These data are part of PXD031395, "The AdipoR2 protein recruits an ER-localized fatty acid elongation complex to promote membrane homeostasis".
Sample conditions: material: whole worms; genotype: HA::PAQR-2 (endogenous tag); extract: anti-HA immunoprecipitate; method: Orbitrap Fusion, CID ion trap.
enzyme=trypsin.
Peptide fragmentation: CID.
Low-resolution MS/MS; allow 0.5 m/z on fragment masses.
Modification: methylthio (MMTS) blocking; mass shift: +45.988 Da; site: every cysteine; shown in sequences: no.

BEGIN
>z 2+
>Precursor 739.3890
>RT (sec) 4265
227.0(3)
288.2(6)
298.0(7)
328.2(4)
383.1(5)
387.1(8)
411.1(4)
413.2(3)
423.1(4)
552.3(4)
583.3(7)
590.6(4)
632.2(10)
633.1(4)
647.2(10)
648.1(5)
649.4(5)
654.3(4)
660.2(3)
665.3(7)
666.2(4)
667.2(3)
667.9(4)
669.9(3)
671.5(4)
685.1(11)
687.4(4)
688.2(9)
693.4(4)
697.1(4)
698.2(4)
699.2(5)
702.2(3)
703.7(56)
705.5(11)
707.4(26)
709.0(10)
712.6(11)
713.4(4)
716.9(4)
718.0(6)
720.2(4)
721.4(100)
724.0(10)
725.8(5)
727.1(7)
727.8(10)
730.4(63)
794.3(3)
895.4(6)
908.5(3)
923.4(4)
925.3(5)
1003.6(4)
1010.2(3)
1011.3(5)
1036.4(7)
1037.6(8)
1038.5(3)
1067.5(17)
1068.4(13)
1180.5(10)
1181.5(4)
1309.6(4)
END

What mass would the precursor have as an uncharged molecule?
1476.763 Da, where the mass equals 2 times (m/z − 1.00728).

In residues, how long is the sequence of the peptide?
The peptide is 13 residues long.

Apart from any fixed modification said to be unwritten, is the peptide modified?
Yes. To be listed: oxidation on M8.

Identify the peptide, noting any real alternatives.
#1 APELGDTM[+15.9949]FLVLR - high

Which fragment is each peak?
mz,ion
288.2,y2
298.0,b3
383.1,a4
387.1,y3
411.1,b4
583.3,b6
647.2,y5
648.1,y5 isotope
703.7,y12^2+
730.4,p-18^2+
794.3,y6
895.4,y7
1067.5,y9
1068.4,y9 isotope
1180.5,y10
1181.5,y10 isotope
1309.6,y11